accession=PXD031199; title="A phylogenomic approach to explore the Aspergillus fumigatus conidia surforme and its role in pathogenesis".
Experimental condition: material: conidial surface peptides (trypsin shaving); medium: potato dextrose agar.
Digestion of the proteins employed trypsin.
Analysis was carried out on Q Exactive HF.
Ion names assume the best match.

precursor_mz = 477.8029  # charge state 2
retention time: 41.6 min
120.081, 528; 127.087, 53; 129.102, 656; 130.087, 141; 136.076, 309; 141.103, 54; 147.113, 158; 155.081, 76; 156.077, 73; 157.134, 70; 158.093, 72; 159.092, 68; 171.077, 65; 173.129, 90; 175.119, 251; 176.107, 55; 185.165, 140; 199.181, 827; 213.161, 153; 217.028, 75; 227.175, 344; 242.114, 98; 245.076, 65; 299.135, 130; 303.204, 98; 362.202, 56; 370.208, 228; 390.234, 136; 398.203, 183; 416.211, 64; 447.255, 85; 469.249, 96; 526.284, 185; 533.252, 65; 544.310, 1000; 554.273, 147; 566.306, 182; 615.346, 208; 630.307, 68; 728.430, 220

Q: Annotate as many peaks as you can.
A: 127.087 [internal-PG-CO]; 129.102 [y1-H2O]; 130.087 [y1-NH3]; 147.113 [y1]; 155.081 [internal-PG]; 199.181 [a2]; 227.175 [b2]; 242.114 [internal-PGS]; 299.135 [internal-PGSG]; 303.204 [y3]; 390.234 [y4]; 398.203 [internal-PGSGV]; 447.255 [y5]; 544.310 [y6]; 615.346 [y7]; 728.430 [y8]

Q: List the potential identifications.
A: IILAPGSGVK (confidence 99%)